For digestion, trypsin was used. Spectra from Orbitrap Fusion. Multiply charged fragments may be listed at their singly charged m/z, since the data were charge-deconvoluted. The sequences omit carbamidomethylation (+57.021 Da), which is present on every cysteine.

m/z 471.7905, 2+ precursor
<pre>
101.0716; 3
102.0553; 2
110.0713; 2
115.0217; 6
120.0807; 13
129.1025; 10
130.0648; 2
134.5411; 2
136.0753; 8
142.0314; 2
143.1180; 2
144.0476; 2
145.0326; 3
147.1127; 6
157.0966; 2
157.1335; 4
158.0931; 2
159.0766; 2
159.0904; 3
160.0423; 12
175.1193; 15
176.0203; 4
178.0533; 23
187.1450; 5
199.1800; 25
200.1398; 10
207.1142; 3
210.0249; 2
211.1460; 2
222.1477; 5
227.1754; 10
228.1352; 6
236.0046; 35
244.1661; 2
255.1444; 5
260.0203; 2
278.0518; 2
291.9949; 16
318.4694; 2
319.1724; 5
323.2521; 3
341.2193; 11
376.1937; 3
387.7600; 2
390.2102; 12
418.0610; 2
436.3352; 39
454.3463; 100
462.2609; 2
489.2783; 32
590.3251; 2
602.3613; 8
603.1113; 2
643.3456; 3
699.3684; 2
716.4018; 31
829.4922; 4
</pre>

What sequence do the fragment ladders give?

Since the precursor at m/z 471.7905 has charge 2+, its neutral mass is 941.566 Da.

The y series is read from the C-terminus and starts from water plus a proton (19.018):
y1 175.1193: +156.1015 = R
y3 319.1724: +144.0531 = tentatively G + S, order unknown
y4 390.2102: +71.0378 = A
y5 489.2783: +99.0681 = V
y6 602.3613: +113.0830 = L/I
y7 716.4018: +114.0405 = N
y8 829.4922: +113.0904 = L/I
Last y -> MH+ (whole peptide): 113.08 = L/I

We read the b series from the N-terminus, starting from a proton (1.007):
b2 227.1754: +226.1681 = tentatively L/I + L/I
b3 341.2193: +114.0439 = N

Reading, N- to C-terminus: LLNLVA[144.0531 Da]R (unresolved stretches are given as masses). L stands for leucine or isoleucine, which have the same mass.

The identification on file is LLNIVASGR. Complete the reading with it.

- SG: calculated 144.053, observed 144.0531
Calculated mass 941.566 Da; observed 941.566 Da.

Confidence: almost certain, 99%
Peak annotations:
m/z 158.09: y1-NH3
m/z 175.12: y1
m/z 199.18: a2
m/z 227.18: b2
m/z 319.17: y3
m/z 341.22: b3
m/z 390.21: y4
m/z 489.28: y5
m/z 602.36: y6
m/z 716.40: y7
m/z 829.49: y8